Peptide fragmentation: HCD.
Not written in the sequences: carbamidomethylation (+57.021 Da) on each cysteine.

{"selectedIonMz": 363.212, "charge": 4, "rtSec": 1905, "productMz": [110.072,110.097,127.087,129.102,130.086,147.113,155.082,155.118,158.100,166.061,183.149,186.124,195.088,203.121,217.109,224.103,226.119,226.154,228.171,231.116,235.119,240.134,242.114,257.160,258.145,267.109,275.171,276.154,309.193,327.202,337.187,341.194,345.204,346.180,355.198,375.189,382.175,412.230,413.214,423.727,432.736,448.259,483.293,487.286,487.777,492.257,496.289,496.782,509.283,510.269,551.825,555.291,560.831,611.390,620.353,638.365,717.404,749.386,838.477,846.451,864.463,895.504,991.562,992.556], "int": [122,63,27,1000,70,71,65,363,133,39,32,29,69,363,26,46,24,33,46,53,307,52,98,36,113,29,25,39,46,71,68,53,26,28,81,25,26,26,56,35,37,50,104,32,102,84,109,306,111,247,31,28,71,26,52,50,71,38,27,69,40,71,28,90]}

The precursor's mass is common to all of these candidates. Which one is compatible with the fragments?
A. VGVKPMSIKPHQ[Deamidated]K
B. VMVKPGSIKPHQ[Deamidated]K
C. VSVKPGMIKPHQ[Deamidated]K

Candidate B.

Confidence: almost certain, 99%
Fragment matches: 147.113 -> y1+, 276.154 -> y2+, 413.214 -> y3+, 510.269 -> y4+, 638.365 -> y5+, 838.477 -> y7+, 895.504 -> y8+, 448.259 -> y8++, 992.556 -> y9+, 496.782 -> y9++, 560.831 -> y10++, 231.116 -> b2+, 129.102 -> y1-H2O+, 130.086 -> y1-NH3+, 258.145 -> y2-H2O+, 492.257 -> y4-H2O+, 487.777 -> y9-H2O++, 551.825 -> y10-H2O++, 341.194 -> b7-H2O++, 203.121 -> a2+, 224.103 -> int. PGS-H2O, 242.114 -> int. PGS, 355.198 -> int. PGSI, 483.293 -> int. PGSIK, 110.072 -> immonium H